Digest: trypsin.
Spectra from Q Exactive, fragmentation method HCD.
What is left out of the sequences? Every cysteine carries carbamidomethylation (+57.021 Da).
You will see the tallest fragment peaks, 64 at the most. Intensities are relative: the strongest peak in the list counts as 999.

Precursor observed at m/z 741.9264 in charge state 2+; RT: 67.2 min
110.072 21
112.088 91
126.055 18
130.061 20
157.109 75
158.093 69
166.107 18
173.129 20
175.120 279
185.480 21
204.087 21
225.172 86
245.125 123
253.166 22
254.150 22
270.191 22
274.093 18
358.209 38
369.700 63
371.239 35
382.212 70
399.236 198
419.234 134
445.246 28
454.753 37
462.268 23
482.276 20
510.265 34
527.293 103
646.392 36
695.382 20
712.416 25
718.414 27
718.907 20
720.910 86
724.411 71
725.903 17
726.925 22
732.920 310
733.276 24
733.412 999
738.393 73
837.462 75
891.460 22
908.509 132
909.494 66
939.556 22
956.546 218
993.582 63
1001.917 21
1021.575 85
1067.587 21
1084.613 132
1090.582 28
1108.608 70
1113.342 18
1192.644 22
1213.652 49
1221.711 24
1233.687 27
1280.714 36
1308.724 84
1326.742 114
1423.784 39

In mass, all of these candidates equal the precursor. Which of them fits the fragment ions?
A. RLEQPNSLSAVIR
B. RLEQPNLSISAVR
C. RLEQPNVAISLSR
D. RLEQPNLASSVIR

Result: C, RLEQPNVAISLSR.

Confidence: 0.99
Peak annotations: 733.412 precursor-NH3^2, 732.920 precursor-H2O^2, 175.120 y1, 956.546 y9, 399.236 b3, 419.234 b7^2, 1084.613 y10, 908.509 b8, 245.125 y2-NH3, 1326.742 y12, 527.293 b4, 112.088 immonium R-NH3, 1021.575 b9, 1308.724 b12, 157.109 y1-H2O, 837.462 b7, 738.393 b6, 1108.608 b10, 382.212 b3-NH3, 158.093 y1-NH3, 993.582 a9, 369.700 b6^2, 1213.652 y11, 358.209 y3-NH3, 454.753 b8^2, 646.392 y6, 371.239 a3, 510.265 b4-NH3, 445.246 y4-NH3, 1221.711 b11, 462.268 y4, 891.460 b8-NH3, 270.191 b2, 253.166 b2-NH3, 1067.587 y10-NH3